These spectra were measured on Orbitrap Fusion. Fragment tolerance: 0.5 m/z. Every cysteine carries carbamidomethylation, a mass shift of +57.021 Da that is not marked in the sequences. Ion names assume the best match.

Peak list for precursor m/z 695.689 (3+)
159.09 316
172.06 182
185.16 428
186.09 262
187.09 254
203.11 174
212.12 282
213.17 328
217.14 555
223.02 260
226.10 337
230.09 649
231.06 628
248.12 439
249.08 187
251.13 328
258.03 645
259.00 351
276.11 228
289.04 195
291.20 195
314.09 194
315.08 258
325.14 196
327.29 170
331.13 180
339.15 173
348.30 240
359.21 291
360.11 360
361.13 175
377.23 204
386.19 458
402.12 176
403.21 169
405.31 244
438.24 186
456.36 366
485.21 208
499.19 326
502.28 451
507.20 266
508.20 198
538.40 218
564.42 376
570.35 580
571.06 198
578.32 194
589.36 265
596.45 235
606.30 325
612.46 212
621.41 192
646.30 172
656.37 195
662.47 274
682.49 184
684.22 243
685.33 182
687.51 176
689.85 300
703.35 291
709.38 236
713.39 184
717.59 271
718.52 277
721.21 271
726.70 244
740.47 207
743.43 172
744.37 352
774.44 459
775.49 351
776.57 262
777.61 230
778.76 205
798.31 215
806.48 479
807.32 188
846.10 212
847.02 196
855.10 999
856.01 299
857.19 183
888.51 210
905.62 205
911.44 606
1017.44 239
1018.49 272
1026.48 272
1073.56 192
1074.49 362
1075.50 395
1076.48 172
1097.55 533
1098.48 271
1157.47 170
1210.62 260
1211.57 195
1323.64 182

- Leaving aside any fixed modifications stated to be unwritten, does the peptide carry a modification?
  Yes (a heavy SILAC label on K17 and a heavy SILAC label on K18).

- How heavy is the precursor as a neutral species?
  M = (m/z − 1.00728) × 3 = 2084.045 Da.

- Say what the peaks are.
  248.12 is a2 | 276.11 is b2 | 291.20 is y2 | 359.21 is b3-H2O | 377.23 is b3 | 405.31 is y3 | 502.28 is y4 | 570.35 is y15 3+ | 589.36 is y5 | 606.30 is y11 2+ | 656.37 is b11 2+ | 662.47 is y12 2+ | 689.85 is p-H2O 3+ | 703.35 is y6 | 726.70 is y13 2+ | 774.44 is y7 | 806.48 is y14 2+ | 855.10 is y15 2+ | 905.62 is y16 2+ | 911.44 is y8 | 1026.48 is y9 | 1097.55 is y10 | 1098.48 is y10 M+1 | 1210.62 is y11 | 1211.57 is y11 M+1 | 1323.64 is y12

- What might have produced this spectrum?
  * QFTPCQLLADHANSPNK[+8.0142]K[+8.0142] [very strong]